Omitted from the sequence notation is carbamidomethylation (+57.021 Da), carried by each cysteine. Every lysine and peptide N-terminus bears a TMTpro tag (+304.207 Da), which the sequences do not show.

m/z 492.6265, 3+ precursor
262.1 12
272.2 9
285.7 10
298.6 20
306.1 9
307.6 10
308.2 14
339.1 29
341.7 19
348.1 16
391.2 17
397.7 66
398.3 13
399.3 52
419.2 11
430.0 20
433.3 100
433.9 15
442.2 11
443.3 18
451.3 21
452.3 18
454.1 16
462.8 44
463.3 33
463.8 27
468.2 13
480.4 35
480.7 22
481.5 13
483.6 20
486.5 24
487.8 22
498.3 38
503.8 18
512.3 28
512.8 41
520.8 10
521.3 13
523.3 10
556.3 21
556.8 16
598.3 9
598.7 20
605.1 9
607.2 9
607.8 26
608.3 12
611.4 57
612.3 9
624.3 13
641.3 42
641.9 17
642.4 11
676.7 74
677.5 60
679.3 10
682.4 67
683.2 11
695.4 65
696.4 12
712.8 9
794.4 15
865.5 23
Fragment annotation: 262.1 y2 +SR | 399.3 y3 +H | 498.3 y4 +V | 611.4 y5 +L | 306.1 y5^2+ | 682.4 y6 +A | 341.7 y6^2+ | 391.2 y7^2+ +V | 512.8 y10^2+ +ATA | 523.3 b2 +FA | 624.3 b3 +T | 695.4 b4 +A | 794.4 b5 +V | 397.7 b5^2+ | 865.5 b6 +A | 433.3 b6^2+ | 607.8 b9^2+ +LVH | 612.3 y5 M+1 | 683.2 y6 M+1 | 696.4 b4 M+1
Peptide candidates:
- FATAVALVHSR	99%
Calculated monoisotopic mass: 1474.8581 Da | Cleavages seen: 9 of 10 | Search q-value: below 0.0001 | Precursor neutral mass: 1474.858 Da | Residues whose order the peaks leave open: S10-R11

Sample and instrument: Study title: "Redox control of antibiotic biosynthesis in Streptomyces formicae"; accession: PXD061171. organism=Streptomyces formicae. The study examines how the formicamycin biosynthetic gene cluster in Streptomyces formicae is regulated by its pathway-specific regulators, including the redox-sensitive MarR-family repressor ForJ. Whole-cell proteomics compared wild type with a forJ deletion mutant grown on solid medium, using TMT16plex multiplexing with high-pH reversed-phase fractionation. Conditions of this sample: material: whole-cell biomass; medium: SFM agar; time: 5 days growth. Proteins were cut into peptides with trypsin. For these measurements the instrument was Orbitrap Eclipse and fragmentation was done by CID. Fragment m/z values are accurate only to about 0.5.